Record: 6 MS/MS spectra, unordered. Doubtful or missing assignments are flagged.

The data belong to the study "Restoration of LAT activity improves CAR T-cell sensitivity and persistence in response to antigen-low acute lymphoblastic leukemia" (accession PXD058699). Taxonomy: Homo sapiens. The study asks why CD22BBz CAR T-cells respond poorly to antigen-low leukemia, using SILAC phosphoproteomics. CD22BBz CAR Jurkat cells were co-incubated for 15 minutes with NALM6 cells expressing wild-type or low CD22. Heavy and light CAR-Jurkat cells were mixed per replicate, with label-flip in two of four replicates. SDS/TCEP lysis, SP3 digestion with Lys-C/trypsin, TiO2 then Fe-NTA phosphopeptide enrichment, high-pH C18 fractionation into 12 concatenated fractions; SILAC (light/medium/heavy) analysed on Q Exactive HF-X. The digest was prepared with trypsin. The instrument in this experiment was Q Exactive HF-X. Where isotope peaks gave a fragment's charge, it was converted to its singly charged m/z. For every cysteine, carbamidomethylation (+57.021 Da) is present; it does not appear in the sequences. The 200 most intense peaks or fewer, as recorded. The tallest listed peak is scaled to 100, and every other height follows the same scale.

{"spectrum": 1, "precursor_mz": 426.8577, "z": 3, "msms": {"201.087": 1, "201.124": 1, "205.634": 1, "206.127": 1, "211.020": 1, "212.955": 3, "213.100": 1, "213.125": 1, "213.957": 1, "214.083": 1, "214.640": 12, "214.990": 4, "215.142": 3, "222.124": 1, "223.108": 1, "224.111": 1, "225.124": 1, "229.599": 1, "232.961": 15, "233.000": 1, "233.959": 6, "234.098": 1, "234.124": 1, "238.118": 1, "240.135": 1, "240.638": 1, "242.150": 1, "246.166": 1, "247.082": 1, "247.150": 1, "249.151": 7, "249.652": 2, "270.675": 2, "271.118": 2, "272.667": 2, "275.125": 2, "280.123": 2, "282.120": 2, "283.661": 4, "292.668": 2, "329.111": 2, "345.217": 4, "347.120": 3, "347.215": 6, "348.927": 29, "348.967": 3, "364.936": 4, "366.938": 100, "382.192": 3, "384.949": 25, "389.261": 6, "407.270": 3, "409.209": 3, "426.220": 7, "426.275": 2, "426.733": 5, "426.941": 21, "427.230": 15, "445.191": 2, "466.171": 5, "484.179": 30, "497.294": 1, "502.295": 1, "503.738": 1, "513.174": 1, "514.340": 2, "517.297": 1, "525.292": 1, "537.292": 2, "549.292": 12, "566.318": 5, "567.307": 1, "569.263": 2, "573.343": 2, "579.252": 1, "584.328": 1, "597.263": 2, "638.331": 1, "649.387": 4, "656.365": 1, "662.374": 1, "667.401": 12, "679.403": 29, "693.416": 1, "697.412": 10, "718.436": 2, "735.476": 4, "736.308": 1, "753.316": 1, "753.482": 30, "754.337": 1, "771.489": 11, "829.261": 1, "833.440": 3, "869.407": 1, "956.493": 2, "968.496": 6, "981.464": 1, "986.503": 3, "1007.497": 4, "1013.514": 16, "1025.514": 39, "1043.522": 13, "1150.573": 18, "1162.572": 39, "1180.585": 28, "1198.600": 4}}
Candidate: HGSSDISS[+79.9663]PRR
Reliability: probable, 85%
Alternatives: something else [outside chance, 15%]
Modifications: phosphorylation on S8
Theoretical neutral mass: 1277.5514 Da
Matched intensity: 14%
From protein: BUD13 homolog (BUD13, Q9BRD0)
Position in protein: 233-243
Explained peaks: 206.127 -> y(3)-NH3 2+; 214.640 -> y(3) 2+; 215.142 -> y(3) 2+ isotope; 249.151 -> y(4)-H3PO4 2+; 249.652 -> y(4)-H3PO4 2+ isotope; 282.120 -> b(3); 292.668 -> y(5)-H3PO4 2+; 466.171 -> b(5)-H2O; 484.179 -> b(5); 497.294 -> y(4)-H3PO4; 503.738 -> b(10)-H3PO4 2+; 579.252 -> b(6)-H2O; 584.328 -> y(5)-H3PO4; 597.263 -> b(6); 697.412 -> y(6)-H3PO4; 753.316 -> b(8)-H3PO4; 986.503 -> y(9)-H3PO4; 1043.522 -> y(10)-H3PO4

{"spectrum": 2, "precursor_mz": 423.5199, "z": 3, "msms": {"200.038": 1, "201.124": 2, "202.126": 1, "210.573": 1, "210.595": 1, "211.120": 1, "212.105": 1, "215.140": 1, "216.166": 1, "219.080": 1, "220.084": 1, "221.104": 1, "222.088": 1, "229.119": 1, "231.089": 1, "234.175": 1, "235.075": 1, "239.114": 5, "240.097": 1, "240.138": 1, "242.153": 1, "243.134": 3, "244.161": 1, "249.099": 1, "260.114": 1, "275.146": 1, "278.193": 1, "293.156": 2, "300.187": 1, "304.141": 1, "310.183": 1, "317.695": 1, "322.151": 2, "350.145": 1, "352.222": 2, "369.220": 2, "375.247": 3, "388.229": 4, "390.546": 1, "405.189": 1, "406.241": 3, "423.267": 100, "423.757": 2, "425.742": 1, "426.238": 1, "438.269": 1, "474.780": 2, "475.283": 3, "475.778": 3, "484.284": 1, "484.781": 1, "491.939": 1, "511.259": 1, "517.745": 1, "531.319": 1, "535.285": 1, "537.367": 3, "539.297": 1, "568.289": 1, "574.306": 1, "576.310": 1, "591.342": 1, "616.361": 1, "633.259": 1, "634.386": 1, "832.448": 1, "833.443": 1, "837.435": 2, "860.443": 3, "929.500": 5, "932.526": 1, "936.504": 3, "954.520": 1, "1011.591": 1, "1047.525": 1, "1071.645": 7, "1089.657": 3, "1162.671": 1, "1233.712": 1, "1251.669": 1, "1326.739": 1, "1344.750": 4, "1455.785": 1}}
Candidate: HTEEIT[+79.9663]RM[+15.9949]R
Reliability: favoured, 75%
Alternatives: HT[+79.9663]EEITRM[+15.9949]R [outside chance, 15%]
Localization is not certain.
From protein: Dynein regulatory complex subunit 4 (GAS8, O95995)
Position in protein: 167-175
Explained peaks, assuming the first: 211.120 -> a(2); 221.104 -> b(2)-H2O; 239.114 -> b(2); 240.097 -> b(4)-H2O 2+; 249.099 -> b(4) 2+; 304.141 -> y(2)-H2O; 322.151 -> y(2); 350.145 -> b(3)-H2O

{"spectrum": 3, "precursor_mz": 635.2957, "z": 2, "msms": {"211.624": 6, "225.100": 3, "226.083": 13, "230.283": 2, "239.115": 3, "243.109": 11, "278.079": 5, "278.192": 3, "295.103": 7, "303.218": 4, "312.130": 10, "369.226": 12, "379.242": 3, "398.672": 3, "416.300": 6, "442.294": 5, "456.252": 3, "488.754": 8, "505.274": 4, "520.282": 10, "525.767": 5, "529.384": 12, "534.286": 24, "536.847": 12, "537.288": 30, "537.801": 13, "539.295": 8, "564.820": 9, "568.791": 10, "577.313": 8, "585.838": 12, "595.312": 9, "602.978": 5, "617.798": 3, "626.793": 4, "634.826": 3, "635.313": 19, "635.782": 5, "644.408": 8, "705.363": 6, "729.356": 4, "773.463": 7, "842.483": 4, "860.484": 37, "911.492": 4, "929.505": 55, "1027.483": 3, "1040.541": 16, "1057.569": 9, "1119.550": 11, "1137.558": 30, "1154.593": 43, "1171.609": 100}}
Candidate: QNS[+79.9663]HLAVHQR
Reliability: probable, 85%
Alternatives: something else [outside chance, 15%]
Modifications: phosphorylation on S3
Theoretical neutral mass: 1268.5775 Da
Matched intensity: 22%
From protein: Zinc finger protein 329 (ZNF329, Q86UD4)
Position in protein: 494-503
Explained peaks: 225.100 -> b(2)-H2O; 226.083 -> b(2)-NH3; 243.109 -> b(2); 312.130 -> b(3)-H3PO4; 539.295 -> y(4); 626.793 -> prec-NH3 2+; 860.484 -> y(7); 929.505 -> y(8)-H3PO4; 1027.483 -> y(8)

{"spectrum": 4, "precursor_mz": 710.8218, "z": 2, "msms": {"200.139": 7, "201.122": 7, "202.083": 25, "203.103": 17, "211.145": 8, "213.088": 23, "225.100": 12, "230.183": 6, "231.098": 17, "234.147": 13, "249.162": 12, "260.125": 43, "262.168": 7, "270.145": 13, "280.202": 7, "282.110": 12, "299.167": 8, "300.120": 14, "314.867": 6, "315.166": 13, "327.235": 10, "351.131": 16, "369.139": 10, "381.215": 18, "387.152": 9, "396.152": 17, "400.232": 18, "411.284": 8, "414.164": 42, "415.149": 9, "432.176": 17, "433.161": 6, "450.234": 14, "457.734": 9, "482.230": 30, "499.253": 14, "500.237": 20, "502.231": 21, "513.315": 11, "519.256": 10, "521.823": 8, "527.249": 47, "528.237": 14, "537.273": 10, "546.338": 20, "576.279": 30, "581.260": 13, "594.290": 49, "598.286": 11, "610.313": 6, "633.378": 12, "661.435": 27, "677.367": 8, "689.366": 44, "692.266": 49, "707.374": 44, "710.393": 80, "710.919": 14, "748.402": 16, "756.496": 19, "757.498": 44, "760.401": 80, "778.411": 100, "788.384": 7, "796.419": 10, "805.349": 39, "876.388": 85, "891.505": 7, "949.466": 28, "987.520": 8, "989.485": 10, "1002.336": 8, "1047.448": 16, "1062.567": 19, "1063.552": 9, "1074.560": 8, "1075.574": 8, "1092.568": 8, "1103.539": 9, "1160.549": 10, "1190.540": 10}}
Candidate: ETSNIALGSS[+79.9663]FSK
Reliability: favoured, 70%
Alternatives: ETSNIALGS[+79.9663]SFSK [outside chance, 25%]
Localization is not certain.
From protein: Zinc finger CCCH domain-containing protein 6 (ZC3H6, P61129)
Position in protein: 179-191
Explained peaks, assuming the first: 202.083 -> internal-SN; 203.103 -> a(2); 213.088 -> b(2)-H2O; 231.098 -> b(2); 234.147 -> y(2); 300.120 -> b(3)-H2O; 315.166 -> internal-SNI; 381.215 -> y(3); 414.164 -> b(4)-H2O; 415.149 -> b(4)-NH3; 432.176 -> b(4); 450.234 -> y(4)-H3PO4; 527.249 -> b(5)-H2O; 528.237 -> b(5)-NH3; 537.273 -> y(5)-H3PO4; 594.290 -> y(6)-H3PO4; 598.286 -> b(6)-H2O; 692.266 -> y(6); 707.374 -> y(7)-H3PO4; 778.411 -> y(8)-H3PO4; 805.349 -> y(7); 876.388 -> y(8); 891.505 -> y(9)-H3PO4; 989.485 -> y(9); 1092.568 -> y(11)-H3PO4; 1190.540 -> y(11)

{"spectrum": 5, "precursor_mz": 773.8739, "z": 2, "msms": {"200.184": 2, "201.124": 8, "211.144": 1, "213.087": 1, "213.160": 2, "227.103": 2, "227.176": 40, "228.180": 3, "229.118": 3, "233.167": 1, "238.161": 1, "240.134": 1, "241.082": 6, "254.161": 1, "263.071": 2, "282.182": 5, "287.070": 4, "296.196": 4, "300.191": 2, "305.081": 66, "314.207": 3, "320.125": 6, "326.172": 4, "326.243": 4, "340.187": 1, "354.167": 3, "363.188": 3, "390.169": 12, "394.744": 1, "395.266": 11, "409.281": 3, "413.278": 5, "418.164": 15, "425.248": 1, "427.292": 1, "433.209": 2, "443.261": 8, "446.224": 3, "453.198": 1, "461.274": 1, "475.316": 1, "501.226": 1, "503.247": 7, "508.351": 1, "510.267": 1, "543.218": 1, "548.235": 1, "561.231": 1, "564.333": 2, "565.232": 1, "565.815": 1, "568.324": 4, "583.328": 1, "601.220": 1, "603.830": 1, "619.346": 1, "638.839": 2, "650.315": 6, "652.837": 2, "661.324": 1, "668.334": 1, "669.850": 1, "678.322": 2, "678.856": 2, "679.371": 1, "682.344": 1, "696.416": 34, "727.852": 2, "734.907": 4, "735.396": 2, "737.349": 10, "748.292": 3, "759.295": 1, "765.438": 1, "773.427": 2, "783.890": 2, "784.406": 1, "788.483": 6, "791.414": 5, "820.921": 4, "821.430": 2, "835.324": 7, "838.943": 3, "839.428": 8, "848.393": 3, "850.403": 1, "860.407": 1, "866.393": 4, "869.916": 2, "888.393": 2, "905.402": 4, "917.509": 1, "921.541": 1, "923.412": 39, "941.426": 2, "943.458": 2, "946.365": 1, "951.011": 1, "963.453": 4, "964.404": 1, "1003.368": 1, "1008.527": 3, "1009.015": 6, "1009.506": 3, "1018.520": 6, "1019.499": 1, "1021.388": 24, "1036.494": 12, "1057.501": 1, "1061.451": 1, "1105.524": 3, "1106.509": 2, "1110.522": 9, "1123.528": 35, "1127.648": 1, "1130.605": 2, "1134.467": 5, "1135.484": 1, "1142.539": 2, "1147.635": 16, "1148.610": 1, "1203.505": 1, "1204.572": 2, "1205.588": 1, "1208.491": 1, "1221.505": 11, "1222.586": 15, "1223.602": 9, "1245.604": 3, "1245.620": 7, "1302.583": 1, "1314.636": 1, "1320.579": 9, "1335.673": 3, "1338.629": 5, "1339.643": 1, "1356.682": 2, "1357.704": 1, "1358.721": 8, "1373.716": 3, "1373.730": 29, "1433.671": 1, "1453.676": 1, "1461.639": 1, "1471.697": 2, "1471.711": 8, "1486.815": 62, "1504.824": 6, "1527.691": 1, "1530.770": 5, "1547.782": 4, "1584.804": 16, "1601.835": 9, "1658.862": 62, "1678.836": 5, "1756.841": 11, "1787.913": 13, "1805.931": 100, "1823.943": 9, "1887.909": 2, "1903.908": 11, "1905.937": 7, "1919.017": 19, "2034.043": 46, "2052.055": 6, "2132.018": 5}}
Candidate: ILVSIGESFGT[+79.9663]SEK
Reliability: probable, 90%
Alternatives: ILVSIGESFGTS[+79.9663]EK [outside chance, 10%]
Localization is not certain.
Modifications: phosphorylation on T11
Theoretical neutral mass: 1545.7328 Da
Matched intensity: 26%
From protein: Retinoblastoma-associated protein (RB1, P06400)
Position in protein: 831-844
Explained peaks, assuming the first: 227.176 -> b(2); 228.180 -> b(2) isotope; 282.182 -> internal-LVS-H2O; 300.191 -> internal-LVS; 326.243 -> b(3); 363.188 -> y(3); 395.266 -> b(4)-H2O; 413.278 -> b(4); 418.164 -> y(7) 2+; 446.224 -> y(4)-H3PO4; 503.247 -> y(5)-H3PO4; 508.351 -> b(5)-H2O; 601.220 -> y(5); 650.315 -> y(6)-H3PO4; 737.349 -> y(7)-H3PO4; 748.292 -> y(6); 835.324 -> y(7); 866.393 -> y(8)-H3PO4; 923.412 -> y(9)-H3PO4; 946.365 -> y(8)-H2O; 1003.368 -> y(9)-H2O; 1021.388 -> y(9); 1036.494 -> y(10)-H3PO4; 1123.528 -> y(11)-H3PO4; 1134.467 -> y(10); 1203.505 -> y(11)-H2O; 1221.505 -> y(11); 1222.586 -> y(12)-H3PO4; 1320.579 -> y(12); 1335.673 -> y(13)-H3PO4

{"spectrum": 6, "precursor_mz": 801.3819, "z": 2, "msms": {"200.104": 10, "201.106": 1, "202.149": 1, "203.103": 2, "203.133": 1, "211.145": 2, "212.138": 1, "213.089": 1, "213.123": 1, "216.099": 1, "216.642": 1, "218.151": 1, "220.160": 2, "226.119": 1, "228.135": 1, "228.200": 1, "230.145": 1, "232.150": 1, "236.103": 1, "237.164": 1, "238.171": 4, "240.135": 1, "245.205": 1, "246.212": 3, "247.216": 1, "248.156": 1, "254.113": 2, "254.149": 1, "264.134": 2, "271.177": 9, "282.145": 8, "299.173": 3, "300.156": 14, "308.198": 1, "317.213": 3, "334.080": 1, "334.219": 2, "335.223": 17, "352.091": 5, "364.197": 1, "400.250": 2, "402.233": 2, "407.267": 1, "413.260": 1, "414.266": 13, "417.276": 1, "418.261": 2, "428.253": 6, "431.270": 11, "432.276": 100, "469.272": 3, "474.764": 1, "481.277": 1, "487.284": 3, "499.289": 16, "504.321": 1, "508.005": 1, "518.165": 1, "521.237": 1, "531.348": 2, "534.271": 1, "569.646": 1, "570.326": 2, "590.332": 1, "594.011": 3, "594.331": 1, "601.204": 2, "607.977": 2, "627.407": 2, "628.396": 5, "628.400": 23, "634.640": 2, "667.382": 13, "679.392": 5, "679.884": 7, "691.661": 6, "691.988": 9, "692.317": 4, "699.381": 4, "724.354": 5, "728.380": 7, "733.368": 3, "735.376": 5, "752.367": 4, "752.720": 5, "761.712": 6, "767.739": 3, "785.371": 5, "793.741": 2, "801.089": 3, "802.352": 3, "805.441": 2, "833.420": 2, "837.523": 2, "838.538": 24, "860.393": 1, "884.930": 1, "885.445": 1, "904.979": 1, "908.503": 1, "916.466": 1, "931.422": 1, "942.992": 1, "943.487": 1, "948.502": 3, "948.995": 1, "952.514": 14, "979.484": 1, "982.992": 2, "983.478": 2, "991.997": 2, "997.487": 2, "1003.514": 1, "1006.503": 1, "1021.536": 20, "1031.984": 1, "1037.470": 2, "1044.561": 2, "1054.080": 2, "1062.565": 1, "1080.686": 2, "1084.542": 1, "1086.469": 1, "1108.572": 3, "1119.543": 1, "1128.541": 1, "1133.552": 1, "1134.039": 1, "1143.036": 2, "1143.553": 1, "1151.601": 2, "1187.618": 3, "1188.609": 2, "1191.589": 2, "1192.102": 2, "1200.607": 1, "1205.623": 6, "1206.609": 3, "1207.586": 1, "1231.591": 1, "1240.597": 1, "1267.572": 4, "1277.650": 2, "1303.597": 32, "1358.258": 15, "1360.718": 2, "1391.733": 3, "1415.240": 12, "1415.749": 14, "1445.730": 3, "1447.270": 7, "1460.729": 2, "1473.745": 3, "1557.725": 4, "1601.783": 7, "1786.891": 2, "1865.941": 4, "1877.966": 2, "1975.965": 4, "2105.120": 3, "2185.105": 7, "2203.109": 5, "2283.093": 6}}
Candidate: AGAVPSS[+79.9663]PSTPAPPSAK
Reliability: probable, 90%
Alternatives: AGAVPS[+79.9663]SPSTPAPPSAK [outside chance, 5%]
Localization is not certain.
Modifications: phosphorylation on S7
Theoretical neutral mass: 1600.7498 Da
Matched intensity: 19%
From protein: CLOCK-interacting pacemaker (CIPC, Q9C0C6)
Position in protein: 205-221
Explained peaks, assuming the first: 200.104 -> b(3); 201.106 -> b(3) isotope; 218.151 -> y(2); 271.177 -> a(4); 299.173 -> b(4); 402.233 -> y(4); 481.277 -> y(5)-H2O; 499.289 -> y(5); 570.326 -> y(6); 667.382 -> y(7); 952.514 -> y(10); 1021.536 -> y(11)-H3PO4; 1108.572 -> y(12)-H3PO4; 1205.623 -> y(13)-H3PO4; 1303.597 -> y(13)